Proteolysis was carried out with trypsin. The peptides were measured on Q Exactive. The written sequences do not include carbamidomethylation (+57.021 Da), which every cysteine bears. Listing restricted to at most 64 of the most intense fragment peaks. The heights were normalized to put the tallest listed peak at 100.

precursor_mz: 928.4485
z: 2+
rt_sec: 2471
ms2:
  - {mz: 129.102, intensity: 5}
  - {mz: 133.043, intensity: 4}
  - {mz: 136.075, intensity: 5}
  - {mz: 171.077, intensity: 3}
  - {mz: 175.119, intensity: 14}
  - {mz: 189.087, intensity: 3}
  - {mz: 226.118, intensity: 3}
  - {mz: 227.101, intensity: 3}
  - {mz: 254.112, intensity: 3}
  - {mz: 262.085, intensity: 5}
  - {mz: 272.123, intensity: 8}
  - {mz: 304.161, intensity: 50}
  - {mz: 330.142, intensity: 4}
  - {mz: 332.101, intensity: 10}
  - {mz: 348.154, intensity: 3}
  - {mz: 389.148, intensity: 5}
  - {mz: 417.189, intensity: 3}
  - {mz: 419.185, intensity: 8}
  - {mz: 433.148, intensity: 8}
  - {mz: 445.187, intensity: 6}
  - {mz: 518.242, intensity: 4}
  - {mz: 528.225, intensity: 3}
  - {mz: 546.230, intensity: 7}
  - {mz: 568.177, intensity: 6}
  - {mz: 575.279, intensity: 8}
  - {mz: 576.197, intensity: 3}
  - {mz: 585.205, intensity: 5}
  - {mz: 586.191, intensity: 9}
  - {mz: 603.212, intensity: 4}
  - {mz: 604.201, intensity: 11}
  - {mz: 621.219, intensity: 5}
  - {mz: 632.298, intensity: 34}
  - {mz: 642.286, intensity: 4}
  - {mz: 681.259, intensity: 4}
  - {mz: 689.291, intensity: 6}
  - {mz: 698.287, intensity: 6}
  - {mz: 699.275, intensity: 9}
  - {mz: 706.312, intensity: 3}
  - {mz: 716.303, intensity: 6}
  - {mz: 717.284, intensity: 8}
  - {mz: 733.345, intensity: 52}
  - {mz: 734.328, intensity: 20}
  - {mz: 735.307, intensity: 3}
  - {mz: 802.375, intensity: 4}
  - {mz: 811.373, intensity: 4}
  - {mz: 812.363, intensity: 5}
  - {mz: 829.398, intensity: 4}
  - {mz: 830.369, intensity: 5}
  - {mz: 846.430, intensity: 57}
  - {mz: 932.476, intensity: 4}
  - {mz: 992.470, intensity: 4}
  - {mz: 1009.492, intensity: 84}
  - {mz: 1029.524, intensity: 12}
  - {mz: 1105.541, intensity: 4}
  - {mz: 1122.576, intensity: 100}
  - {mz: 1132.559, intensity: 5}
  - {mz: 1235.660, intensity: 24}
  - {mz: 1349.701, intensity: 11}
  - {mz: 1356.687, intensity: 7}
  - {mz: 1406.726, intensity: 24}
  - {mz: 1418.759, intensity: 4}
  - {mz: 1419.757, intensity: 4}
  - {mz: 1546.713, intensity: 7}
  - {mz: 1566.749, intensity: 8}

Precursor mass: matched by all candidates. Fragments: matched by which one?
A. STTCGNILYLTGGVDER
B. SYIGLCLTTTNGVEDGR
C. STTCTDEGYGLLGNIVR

STTCGNILYLTGGVDER, labeled A.

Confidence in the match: confident
Annotation:
  133.043 imm(C(cam))
  136.075 imm(Y)
  171.077 b2-H2O+
  175.119 y1+
  189.087 b2+
  262.085 internal TC
  272.123 b3-H2O+
  304.161 y2+
  332.101 internal CGN
  419.185 y3+
  433.148 internal TCGN
  445.187 internal CGNI
  575.279 y5+
  603.212 b6-H2O+
  604.201 b6-NH3+
  632.298 y6+
  716.303 b7-H2O+
  717.284 b7-NH3+
  733.345 y7+
  830.369 b8-NH3+
  846.430 y8+
  1009.492 y9+
  1105.541 b10-H2O+
  1122.576 y10+
  1235.660 y11+
  1349.701 y12+
  1406.726 y13+
  1566.749 y14+